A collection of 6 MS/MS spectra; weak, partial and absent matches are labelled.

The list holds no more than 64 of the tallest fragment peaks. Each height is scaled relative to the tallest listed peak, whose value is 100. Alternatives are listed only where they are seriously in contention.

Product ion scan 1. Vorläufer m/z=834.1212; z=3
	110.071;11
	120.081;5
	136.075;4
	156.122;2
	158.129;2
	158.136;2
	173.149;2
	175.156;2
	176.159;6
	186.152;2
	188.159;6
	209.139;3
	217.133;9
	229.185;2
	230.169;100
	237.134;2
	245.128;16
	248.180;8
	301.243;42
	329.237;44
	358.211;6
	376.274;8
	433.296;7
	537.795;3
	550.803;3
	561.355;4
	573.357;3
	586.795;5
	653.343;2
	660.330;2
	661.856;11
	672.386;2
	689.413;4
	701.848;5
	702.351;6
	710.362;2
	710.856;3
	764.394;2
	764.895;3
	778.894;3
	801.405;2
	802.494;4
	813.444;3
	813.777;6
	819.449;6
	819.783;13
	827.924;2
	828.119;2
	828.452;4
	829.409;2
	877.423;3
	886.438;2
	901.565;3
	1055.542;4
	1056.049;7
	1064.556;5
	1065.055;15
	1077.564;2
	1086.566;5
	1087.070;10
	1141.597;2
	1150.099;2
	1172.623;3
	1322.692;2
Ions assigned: no ion series assigned
Likeliest peptide: no confident match

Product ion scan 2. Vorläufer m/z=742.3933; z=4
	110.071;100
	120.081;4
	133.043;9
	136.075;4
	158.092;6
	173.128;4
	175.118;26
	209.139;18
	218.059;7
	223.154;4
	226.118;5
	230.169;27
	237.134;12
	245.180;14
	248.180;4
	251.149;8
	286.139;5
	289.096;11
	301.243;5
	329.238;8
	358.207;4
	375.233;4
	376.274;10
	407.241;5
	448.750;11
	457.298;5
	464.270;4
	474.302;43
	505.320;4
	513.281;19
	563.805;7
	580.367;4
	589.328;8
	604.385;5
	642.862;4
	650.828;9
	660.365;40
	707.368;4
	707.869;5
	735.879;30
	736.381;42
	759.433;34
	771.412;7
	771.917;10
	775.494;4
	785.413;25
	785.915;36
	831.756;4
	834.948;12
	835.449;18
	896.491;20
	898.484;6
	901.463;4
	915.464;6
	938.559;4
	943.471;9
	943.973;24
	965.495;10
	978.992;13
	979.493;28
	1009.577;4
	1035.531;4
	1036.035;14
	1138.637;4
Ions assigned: 175.118 is y1 +R, 375.233 is y3 +SL, 474.302 is y4 +V, 589.328 is y5 +D, 660.365 is y6 +A, 759.433 is y7 +V, 896.491 is y8 +H, 448.750 is y8 2+, 1009.577 is y9 +L, 329.238 is b1 +(+229.16)-V, 457.298 is b2 +Q, 407.241 is b5 2+ +AER, 513.281 is b7 2+ +PD, 707.869 is b10 2+ +T(+27.99)M(+15.99)L, 736.381 is b11 2+ +G, 785.915 is b12 2+ +V, 835.449 is b13 2+ +V, 915.464 is b14 2+ +C(+57.02), 943.973 is b15 2+ +G, 979.493 is b16 2+ +A, 1036.035 is b17 2+ +L, 831.756 is b21 3+, 158.092 is y1-NH3, 358.207 is y3-NH3, 301.243 is a1, 209.139 is internal HV-CO, 218.059 is internal C(+57.02)G, 223.154 is internal LH-CO, 237.134 is internal HV, 251.149 is internal LH, 286.139 is internal VAD, 289.096 is internal C(+57.02)GA, 110.071 is immonium H, 133.043 is immonium C(cam), 230.169 is intact tag
Likeliest peptide: (+229.16)-VQAERPDT(+27.99)M(+15.99)LGVVC(+57.02)GALHVADVSLR - fair, 65%

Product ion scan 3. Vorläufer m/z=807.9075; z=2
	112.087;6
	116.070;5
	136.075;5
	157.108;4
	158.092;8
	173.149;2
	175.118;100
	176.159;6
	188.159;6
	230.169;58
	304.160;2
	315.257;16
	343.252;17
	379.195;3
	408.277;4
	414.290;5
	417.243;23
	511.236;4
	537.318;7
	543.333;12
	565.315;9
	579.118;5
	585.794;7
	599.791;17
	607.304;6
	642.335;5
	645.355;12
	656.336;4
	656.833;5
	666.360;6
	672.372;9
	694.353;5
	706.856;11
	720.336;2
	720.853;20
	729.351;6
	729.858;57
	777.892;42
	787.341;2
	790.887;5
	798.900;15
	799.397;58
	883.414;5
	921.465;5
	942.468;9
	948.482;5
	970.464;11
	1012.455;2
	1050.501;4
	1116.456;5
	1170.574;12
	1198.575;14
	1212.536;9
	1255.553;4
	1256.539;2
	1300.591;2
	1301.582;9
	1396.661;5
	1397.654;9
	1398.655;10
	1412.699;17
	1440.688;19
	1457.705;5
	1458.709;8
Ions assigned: 175.118 is y1 +R, 304.160 is y2 +E, 417.243 is y3 +L, 645.355 is y5 +VE, 921.465 is y7 +FE, 1050.501 is y8 +E, 343.252 is b1 +(+229.16)-I, 414.290 is b2 +A, 565.315 is b3 +E(+21.98), 694.353 is b4 +E, 970.464 is b6 +FE, 1198.575 is b8 +VE, 1440.688 is b10 +LE, 157.108 is y1-H2O, 158.092 is y1-NH3, 1255.553 is y10-NH3, 315.257 is a1, 537.318 is a3, 666.360 is a4, 942.468 is a6, 1170.574 is a8, 1412.699 is a10, 798.900 is parent-H2O 2+, 799.397 is parent-NH3 2+, 112.087 is immonium R-NH3, 230.169 is intact tag
Likeliest peptide: (+229.16)-IAEEFEVELER with a sodium ion in place of a proton (+21.982 Da); the site is not settled - good, 90%

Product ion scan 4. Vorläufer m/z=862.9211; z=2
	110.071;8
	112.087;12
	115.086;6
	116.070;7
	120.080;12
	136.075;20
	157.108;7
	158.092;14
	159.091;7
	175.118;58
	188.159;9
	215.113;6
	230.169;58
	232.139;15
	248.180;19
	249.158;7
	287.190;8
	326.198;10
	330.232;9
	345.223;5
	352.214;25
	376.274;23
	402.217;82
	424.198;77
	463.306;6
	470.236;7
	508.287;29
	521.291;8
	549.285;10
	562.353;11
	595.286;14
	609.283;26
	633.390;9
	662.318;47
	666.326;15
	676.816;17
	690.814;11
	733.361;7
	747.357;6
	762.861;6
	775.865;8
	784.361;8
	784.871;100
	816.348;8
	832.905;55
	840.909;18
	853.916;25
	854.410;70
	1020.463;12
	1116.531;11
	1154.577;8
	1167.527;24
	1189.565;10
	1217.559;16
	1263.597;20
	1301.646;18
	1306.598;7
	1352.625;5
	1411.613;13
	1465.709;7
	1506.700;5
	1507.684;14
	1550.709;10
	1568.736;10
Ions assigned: 175.118 is y1 +R, 232.139 is y2 +G, 345.223 is y3 +I, 508.287 is y4 +Y, 1154.577 is y10, 1301.646 is y11 +F, 287.190 is b1 +(+229.16)-G, 424.198 is b2 +D(+21.98), 1217.559 is b9, 157.108 is y1-H2O, 158.092 is y1-NH3, 215.113 is y2-NH3, 1189.565 is a9, 853.916 is parent-H2O 2+, 854.410 is parent-NH3 2+, 112.087 is immonium R-NH3, 120.080 is immonium F, 136.075 is immonium Y, 230.169 is intact tag
Likeliest peptide: (+229.16)-GDFPGTYVEYIGR and a sodium ion in place of a proton (+21.982 Da), position not fixed by the fragments - good, 90%

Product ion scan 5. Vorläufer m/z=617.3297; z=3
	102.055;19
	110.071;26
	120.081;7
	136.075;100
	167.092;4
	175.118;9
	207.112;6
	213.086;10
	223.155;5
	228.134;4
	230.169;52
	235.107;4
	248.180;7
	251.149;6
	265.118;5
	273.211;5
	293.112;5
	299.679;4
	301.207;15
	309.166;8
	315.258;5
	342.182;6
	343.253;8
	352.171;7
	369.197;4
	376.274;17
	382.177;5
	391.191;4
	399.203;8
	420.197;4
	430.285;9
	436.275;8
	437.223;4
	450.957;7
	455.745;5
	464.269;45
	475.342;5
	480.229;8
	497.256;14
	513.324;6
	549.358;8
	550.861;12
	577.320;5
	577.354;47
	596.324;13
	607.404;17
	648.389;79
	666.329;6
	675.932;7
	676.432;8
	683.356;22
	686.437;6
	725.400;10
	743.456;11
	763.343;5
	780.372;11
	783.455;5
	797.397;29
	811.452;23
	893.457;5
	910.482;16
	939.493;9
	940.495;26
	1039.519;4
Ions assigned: 175.118 is y1 +R, 369.197 is y2 +H(+57.02), 497.256 is y3 +Q, 596.324 is y4 +V, 683.356 is y5 +S, 342.182 is y5 2+, 797.397 is y6 +N, 399.203 is y6 2+, 910.482 is y7 +L, 455.745 is y7 2+, 1039.519 is y8 +E, 301.207 is b1 +(+229.16)-A, 464.269 is b2 +Y, 577.354 is b3 +I, 648.389 is b4 +A, 811.452 is b5 +Y, 940.495 is b6 +E, 352.171 is y2-NH3, 480.229 is y3-NH3, 666.329 is y5-NH3, 780.372 is y6-NH3, 893.457 is y7-NH3, 273.211 is a1, 436.275 is a2, 549.358 is a3, 783.455 is a5, 207.112 is internal AY-CO, 228.134 is internal LN, 235.107 is internal AY, 265.118 is internal YE-CO, 293.112 is internal YE, 102.055 is immonium E, 110.071 is immonium H, 136.075 is immonium Y, 230.169 is intact tag
Likeliest peptide: (+229.16)-AYIAYELNSVQH(+57.02)R - good, 90%

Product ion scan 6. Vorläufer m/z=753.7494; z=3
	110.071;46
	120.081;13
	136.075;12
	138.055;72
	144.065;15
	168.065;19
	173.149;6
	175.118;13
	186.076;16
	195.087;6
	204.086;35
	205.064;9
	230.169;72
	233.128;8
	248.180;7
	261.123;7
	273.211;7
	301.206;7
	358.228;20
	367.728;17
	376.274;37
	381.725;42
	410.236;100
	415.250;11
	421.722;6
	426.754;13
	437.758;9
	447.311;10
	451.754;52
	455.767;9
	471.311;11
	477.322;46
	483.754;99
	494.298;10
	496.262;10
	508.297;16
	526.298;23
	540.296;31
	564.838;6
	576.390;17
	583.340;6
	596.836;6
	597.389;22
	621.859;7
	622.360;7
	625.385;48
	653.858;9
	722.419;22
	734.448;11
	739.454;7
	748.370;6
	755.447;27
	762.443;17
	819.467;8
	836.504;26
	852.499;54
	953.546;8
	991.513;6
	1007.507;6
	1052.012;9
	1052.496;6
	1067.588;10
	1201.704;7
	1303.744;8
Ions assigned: 376.274 is y1 +K(+229.16), 477.322 is y2 +T, 576.390 is y3 +V, 739.454 is y4 +Y, 852.499 is y5 +P(+15.99), 426.754 is y5 2+, 953.546 is y6 +T, 1067.588 is y7 +N, 358.228 is b1 +(+229.16)-Q, 415.250 is b2 +G, 625.385 is b4 +PL, 762.443 is b5 +H, 381.725 is b5 2+, 819.467 is b6 +G, 410.236 is b6 2+, 483.754 is b7 2+ +M(+15.99), 540.296 is b8 2+ +L, 596.836 is b9 2+ +I, 653.858 is b10 2+ +N, 722.419 is y4-NH3, 597.389 is a4, 734.448 is a5, 195.087 is internal HG, 205.064 is internal GM(+15.99), 261.123 is internal M(+15.99)L, 110.071 is immonium H, 136.075 is immonium Y, 230.169 is intact tag
Likeliest peptide: (+229.16)-QGPLHGM(+15.99)LINTP(+15.99)YVTK(+229.16) - fair, 70%

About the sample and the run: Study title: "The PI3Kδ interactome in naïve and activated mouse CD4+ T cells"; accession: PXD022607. Species sampled: Mus musculus. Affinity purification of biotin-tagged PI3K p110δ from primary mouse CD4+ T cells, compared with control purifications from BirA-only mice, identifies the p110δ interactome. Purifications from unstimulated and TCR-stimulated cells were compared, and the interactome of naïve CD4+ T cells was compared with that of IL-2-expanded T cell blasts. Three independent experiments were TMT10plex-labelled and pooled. The sample: material: CD4+ T cell blasts; extract: streptavidin affinity purification; mixed: p110δ-AviTag vs control pull-down, unstimulated vs TCR-stimulated. The peptides come from proteins digested with trypsin. Mass spectrometer Q Exactive Plus, fragmentation HCD.